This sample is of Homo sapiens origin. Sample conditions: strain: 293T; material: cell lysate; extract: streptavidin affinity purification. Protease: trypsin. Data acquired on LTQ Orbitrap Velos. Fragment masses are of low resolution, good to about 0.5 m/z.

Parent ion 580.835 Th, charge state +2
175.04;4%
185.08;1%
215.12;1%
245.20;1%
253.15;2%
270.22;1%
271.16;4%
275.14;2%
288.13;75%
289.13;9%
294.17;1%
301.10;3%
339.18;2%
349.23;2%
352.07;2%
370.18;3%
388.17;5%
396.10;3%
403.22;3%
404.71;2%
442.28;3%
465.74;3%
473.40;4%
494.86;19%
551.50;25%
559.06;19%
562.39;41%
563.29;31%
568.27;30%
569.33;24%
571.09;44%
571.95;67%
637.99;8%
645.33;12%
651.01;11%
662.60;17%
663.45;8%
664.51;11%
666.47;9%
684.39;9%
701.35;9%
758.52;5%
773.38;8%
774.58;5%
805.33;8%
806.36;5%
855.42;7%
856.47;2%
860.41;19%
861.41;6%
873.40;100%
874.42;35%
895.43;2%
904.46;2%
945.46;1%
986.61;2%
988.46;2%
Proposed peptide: TAKSKIEDIR (near certain)
Mods: none
Molecular formula: C49H89N15O17
Calculated mass: 1159.6561 Da
Bond coverage: 7 of 9
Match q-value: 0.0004
Protein: Interferon-induced GTP-binding protein Mx1 (MX1, P20591)
Protein positions: 501-510
Species: Homo sapiens
Assignments: y1 (175.04) | y2 (288.13) | y3 (403.22) | y5 (645.33) | y6 (773.38) | y7 (860.41) | y8 (988.46) | y8++ (494.86) | b3 (301.10) | b4 (388.17) | b7 (758.52) | b8 (873.40) | y2-NH3 (271.16) | b4-H2O (370.18) | b8-H2O (855.42) | precursor-H2O++ (571.95) | y7 M+1 (861.41) | b8 M+1 (874.42)